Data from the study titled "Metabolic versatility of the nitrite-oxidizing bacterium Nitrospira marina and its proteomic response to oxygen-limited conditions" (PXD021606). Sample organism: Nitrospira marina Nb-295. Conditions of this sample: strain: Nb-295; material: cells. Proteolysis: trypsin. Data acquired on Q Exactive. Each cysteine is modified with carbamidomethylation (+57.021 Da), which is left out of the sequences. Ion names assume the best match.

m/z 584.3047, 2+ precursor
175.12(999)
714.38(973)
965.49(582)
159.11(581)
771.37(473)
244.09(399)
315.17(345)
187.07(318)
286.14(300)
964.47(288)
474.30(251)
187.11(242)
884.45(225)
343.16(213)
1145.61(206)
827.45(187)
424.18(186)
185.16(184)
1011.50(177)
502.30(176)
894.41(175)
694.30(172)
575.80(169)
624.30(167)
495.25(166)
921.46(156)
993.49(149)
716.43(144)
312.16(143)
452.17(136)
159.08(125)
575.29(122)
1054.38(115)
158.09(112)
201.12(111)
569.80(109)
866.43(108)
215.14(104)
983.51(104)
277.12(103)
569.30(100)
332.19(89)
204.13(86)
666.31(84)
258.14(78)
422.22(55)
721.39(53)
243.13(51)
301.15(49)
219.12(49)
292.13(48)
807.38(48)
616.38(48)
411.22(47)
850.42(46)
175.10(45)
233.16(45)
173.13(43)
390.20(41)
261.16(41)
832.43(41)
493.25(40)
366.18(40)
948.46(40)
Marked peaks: 175.12 y1 +R | 474.30 y4 +LSV | 716.43 y6 +LE | 187.11 b2 +SV | 301.15 b3 +N | 452.17 b4 +E[Cation:Na] | 694.30 b6 +LE | 807.38 b7 +L | 894.41 b8 +S | 993.49 b9 +V | 158.09 y1-NH3 | 850.42 y7-NH3 | 964.47 y8-NH3 | 159.11 a2 | 424.18 a4 | 666.31 a6 | 866.43 a8 | 965.49 a9 | 575.29 p-H2O(2+) | 575.80 p-H2O(2+) 13C
Possible identities:
1. SVNELELSVR plus a sodium ion in place of a proton (+21.982 Da), site not determined: fairly high, 90%
Precursor neutral mass: 1166.595 Da